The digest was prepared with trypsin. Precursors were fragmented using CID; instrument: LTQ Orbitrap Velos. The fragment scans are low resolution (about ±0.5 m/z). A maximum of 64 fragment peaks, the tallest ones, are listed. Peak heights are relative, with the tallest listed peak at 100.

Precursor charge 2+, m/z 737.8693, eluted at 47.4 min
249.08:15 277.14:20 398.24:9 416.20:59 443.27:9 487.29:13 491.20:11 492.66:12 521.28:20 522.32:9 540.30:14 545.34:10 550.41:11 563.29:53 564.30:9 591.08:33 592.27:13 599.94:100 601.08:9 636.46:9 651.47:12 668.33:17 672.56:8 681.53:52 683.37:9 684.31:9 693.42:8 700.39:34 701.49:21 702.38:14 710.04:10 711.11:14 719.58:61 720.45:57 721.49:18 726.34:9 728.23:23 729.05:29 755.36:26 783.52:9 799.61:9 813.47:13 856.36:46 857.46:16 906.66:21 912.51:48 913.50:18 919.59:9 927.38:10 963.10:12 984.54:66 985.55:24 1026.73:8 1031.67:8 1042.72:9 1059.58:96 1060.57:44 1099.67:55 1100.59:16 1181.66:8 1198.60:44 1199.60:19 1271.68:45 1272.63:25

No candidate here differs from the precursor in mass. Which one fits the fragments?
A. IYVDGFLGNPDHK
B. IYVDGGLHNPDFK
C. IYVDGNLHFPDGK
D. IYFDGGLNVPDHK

C (IYVDGNLHFPDGK). Ion types: b and y; matched: 10 for A, 12 for B, 18 for C and 4 for D.

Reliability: 99%
What each peak is: 416.20 -> y4; 563.29 -> y5; 700.39 -> y6; 813.47 -> y7; 927.38 -> y8; 984.54 -> y9; 1099.67 -> y10; 550.41 -> y10^2+; 1198.60 -> y11; 599.94 -> y11^2+; 681.53 -> y12^2+; 277.14 -> b2; 491.20 -> b4; 912.51 -> b8; 1059.58 -> b9; 1271.68 -> b11; 636.46 -> b11^2+; 545.34 -> y5-18; 683.37 -> y6-17; 1181.66 -> y11-17; 398.24 -> y4-18 or y7-18^2+; 729.05 -> p-18^2+; 564.30 -> y5 13C; 913.50 -> b8 13C; 985.55 -> y9 13C; 1060.57 -> b9 13C; 1100.59 -> y10 13C; 1199.60 -> y11 13C; 1272.63 -> b11 13C